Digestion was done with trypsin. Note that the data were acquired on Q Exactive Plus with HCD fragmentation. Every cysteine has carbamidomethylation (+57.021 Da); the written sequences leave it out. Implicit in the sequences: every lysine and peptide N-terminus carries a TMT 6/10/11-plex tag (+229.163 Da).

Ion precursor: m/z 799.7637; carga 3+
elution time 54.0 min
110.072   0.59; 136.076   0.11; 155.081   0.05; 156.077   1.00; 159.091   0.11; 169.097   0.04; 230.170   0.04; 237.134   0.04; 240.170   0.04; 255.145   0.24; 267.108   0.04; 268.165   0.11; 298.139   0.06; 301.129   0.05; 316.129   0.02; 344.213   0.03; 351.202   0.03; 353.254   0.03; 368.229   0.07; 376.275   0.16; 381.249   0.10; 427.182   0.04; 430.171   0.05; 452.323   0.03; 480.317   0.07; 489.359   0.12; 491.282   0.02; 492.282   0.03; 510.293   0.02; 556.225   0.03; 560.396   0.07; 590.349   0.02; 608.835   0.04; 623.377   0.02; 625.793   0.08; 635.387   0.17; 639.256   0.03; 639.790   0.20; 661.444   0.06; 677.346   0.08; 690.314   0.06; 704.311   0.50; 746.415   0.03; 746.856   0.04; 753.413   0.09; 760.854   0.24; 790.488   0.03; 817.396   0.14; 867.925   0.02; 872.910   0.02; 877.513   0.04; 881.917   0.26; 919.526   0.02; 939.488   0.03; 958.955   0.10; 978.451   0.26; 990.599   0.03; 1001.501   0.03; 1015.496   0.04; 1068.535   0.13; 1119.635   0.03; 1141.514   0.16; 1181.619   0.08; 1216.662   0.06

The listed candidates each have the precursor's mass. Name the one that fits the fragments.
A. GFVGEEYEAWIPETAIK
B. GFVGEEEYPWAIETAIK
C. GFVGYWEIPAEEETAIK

GFVGYWEIPAEEETAIK, choice C. How many b and y ions match? 6 for A, 6 for B and 13 for C.

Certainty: 99%
What each peak is: y1+ = 376.275, b7+ = 1068.535, y2+ = 489.359, imm. Y = 136.076, imm. W = 159.091, b5+ = 753.413, b8+ = 1181.619, y3+ = 560.396, y9+ = 1216.662, y4+ = 661.444, intact tag = 230.170, y9++ = 608.835, b6+ = 939.488, y5+ = 790.488, b4+ = 590.349, y6+ = 919.526